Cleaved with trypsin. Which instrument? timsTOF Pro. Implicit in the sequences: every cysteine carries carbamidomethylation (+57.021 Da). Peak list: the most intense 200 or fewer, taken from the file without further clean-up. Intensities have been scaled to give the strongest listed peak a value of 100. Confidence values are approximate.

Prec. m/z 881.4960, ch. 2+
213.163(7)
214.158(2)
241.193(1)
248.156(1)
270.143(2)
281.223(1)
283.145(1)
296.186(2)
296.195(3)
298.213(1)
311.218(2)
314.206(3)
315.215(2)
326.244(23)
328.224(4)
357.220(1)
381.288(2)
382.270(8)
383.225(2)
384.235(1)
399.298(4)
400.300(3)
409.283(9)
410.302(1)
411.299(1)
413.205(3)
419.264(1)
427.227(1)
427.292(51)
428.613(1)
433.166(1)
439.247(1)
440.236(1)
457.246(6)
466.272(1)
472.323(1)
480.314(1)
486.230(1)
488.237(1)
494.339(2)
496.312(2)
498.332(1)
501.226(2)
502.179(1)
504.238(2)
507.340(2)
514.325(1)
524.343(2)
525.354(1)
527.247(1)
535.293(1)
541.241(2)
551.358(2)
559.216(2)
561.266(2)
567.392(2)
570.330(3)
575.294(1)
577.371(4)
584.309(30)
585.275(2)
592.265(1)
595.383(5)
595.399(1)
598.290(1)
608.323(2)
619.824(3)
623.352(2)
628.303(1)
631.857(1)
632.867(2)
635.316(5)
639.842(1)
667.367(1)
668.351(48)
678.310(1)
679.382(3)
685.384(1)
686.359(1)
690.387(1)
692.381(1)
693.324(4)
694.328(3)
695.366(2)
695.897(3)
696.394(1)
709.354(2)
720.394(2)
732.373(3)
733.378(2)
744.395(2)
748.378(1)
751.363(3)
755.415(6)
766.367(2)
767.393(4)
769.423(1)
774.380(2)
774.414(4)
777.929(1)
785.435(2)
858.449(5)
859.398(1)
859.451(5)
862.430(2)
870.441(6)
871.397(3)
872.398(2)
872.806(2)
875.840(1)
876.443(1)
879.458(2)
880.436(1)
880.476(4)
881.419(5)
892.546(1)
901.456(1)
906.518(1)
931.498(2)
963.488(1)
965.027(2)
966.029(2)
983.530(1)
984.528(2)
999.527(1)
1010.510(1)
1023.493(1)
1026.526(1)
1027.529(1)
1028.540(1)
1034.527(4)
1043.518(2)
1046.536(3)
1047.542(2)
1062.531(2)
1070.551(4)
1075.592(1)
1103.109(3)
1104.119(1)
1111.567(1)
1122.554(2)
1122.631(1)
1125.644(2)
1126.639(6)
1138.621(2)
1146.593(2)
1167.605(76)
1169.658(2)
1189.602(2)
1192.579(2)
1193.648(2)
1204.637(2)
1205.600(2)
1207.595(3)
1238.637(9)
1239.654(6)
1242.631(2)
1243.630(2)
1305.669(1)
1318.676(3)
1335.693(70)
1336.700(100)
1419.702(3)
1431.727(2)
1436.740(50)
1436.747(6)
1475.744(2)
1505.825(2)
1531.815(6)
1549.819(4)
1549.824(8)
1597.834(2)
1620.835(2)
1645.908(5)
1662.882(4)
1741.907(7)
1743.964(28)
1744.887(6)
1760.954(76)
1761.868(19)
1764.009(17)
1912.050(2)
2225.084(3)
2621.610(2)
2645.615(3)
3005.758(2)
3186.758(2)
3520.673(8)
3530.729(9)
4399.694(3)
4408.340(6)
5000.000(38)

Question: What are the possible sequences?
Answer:
1. VLLTPAPSIDNALFYK - secure, 99%

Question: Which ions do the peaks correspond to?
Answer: [(457.246, "y3"), (570.330, "y4"), (755.415, "y6"), (870.441, "y7"), (983.530, "y8"), (1070.551, "y9"), (1167.605, "y10"), (584.309, "y10^2+"), (1238.637, "y11"), (619.824, "y11^2+"), (1335.693, "y12"), (668.351, "y12^2+"), (1436.740, "y13"), (1549.824, "y14"), (213.163, "b2"), (326.244, "b3"), (427.292, "b4"), (524.343, "b5"), (595.383, "b6"), (892.546, "b9"), (575.294, "y10-H2O^2+"), (1318.676, "y12-NH3"), (1419.702, "y13-NH3"), (1531.815, "y14-H2O"), (409.283, "b4-H2O"), (577.371, "b6-H2O"), (399.298, "a4"), (270.143, "int TPA"), (328.224, "int LLT"), (413.205, "int PSID"), (527.247, "int PSIDN"), (984.528, "y8 iso1"), (1336.700, "y12 iso1")]

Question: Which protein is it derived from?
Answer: 5-formyltetrahydrofolate cyclo-ligase (EDS130_LOCUS6903, A0A813VUP9, Adineta ricciae), residues 321 to 336; it is shared, with other genes numbering 6.

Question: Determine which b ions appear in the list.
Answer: b2, b3, b4, b5, b6 and b9.

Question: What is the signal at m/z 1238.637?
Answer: m/z 1238.637: y11, the last 11 residues (APSIDNALFYK), charge 1+.

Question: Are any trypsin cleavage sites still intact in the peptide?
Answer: Zero.